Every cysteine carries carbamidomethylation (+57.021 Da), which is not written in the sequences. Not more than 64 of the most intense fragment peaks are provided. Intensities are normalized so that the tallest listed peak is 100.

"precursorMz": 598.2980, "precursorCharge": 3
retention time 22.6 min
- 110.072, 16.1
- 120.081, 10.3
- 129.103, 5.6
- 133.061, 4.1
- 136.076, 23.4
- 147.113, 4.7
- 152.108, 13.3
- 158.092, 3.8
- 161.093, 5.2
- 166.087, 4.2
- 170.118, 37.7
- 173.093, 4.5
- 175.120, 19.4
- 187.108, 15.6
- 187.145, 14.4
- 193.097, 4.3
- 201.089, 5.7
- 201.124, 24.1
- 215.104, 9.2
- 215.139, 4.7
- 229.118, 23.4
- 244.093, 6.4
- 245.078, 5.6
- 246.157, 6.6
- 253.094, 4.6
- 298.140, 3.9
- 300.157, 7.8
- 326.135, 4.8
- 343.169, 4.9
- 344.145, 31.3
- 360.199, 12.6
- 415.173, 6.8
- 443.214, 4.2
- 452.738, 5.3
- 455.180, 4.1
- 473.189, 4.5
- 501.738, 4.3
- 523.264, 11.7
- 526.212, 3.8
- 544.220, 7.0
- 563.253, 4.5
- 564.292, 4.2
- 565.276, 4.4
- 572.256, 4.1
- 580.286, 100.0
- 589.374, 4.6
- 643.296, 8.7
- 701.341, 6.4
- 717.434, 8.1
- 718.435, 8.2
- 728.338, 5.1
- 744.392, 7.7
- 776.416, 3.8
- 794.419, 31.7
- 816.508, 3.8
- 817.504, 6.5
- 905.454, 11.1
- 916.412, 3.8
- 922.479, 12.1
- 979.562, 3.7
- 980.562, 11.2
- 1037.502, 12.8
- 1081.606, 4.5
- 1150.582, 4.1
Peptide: VEDVEALDQK(+86.04)GYNAR - probable, 90%
PTMs: hydroxyisobutyrylation on K10; Error: +4.6 ppm; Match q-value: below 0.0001; Protein: Glycogen phosphorylase, brain form (Pygb, Q8CI94); Protein's organism: Mus musculus; Order not shown by the fragments: none
What each peak is: y1 175.12 | y2 246.16 | y3 360.20 | y4 523.26 | y5 580.29 | y6 794.42 | y7 922.48 | y8 1037.50 | y9 1150.58 | y14^3 565.28 | b2 229.12 | b3 344.15 | b4 443.21 | b5 572.26 | b6 643.30 | y1-17 158.09 | y3-17 343.17 | y5-17 563.25 | y7-17 905.45 | b3-18 326.14 | a2 201.12 | int EA-28 173.09 | int DV-28 187.11 | int EA 201.09 | int DV 215.10 | int DQ 244.09 | int ED 245.08 | int VEA 300.16 | int EDVE 473.19 | imm(Y) 136.08

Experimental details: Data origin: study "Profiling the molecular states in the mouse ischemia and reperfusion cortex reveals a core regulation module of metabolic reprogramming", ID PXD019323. Species: Mus musculus. Brain tissue lysed in 8 M urea, reduced, alkylated, trypsin digested; lactylpeptides enriched with pan anti-lactyllysine antibody beads; nanoLC (EASY-nLC 1000, 15 cm C18) on Q Exactive Plus, DDA top 12. The proteins underwent trypsin digestion. Mass spectrometer: Q Exactive Plus. Fragmentation method: HCD.